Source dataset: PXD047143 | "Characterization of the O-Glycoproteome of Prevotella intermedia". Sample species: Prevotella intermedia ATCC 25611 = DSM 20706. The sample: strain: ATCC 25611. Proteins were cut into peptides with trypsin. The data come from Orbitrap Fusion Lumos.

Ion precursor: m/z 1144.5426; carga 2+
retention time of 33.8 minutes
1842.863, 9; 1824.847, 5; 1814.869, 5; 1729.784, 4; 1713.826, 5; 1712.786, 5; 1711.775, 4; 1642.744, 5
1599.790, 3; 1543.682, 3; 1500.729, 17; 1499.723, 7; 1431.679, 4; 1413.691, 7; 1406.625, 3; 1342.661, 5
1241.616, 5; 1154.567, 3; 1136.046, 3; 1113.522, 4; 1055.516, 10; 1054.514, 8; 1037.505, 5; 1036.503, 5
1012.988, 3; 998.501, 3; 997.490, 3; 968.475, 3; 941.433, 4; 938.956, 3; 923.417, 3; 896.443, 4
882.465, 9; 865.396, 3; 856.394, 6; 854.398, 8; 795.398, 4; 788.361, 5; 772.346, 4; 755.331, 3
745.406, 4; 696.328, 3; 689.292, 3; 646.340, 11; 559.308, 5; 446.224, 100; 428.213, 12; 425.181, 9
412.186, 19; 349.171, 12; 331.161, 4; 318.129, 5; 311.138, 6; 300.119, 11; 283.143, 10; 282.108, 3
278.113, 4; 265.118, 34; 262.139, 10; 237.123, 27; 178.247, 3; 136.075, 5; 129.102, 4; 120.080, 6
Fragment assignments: none
Proposed peptides: no reliable match
Neutral mass: 2287.071 Da